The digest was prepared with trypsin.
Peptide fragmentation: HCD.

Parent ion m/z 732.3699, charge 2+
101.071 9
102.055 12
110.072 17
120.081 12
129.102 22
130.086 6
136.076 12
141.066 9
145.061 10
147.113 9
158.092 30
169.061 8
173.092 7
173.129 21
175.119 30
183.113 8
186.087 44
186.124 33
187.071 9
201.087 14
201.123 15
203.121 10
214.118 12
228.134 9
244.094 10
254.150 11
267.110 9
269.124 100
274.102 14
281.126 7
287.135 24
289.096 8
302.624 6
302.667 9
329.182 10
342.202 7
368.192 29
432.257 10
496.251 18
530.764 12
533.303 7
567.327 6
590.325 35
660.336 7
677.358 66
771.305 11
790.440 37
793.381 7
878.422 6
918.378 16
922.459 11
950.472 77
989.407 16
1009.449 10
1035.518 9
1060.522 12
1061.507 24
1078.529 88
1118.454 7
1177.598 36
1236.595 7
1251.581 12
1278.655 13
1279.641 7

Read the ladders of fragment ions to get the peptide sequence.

The precursor's neutral mass is 1462.725 Da, given m/z 732.3699 and charge 2+.

Beginning at water plus a proton (19.018), read the y ions from the C-terminus:
y1 175.119: +156.101 = R
y ion 432.257: +257.138 = maybe E + K, or R + T; order not shown
y ion 533.303: +101.046 = T
y ion 590.325: +57.022 = G
y ion 677.358: +87.033 = S
y ion 790.440: +113.082 = L/I
y ion 950.472: +160.032 = C(+57.02)
y ion 1078.529: +128.057 = Q
y ion 1177.598: +99.069 = V
y ion 1278.655: +101.057 = T
Between the last y ion and the whole peptide (MH+): 185.08 = maybe A + N, or G + Q; order not shown

Start at 1.007 (a proton) and follow the b series from the N-terminus:
b2 186.087: +185.080 = maybe A + N, or G + Q; order not shown
b3 287.135: +101.048 = T

Sequence with mass gaps: <185.080>TVQC(+57.02)LSGT<257.138>R. L stands for leucine or isoleucine, which have the same mass.

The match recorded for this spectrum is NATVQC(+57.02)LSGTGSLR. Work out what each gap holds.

The gap of 185.080 is NA, calculated 185.080.
The gap of 257.138 is GSL, calculated 257.138.
Peptide mass: 1462.720 Da (calculated).

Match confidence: 99%
Peak annotations: 101.071 is imm Q, 145.061 is int(SG), 158.092 is a2, 169.061 is b2-NH3, 173.092 is int(AT), 173.129 is int(TV-CO), 175.119 is y1, 183.113 is int(TV-H2O), 186.087 is b2, 201.123 is int(TV), 228.134 is int(VQ), 269.124 is b3-H2O, 287.135 is b3, 289.096 is int(QC(+57.02)), 329.182 is int(TVQ), 368.192 is b4-H2O, 432.257 is y4, 496.251 is b5-H2O, 530.764 is y10-H2O 2+, 533.303 is y5, 590.325 is y6, 660.336 is y7-NH3, 677.358 is y7, 790.440 is y8, 950.472 is y9, 1060.522 is y10-H2O, 1061.507 is y10-NH3, 1078.529 is y10, 1177.598 is y11, 1278.655 is y12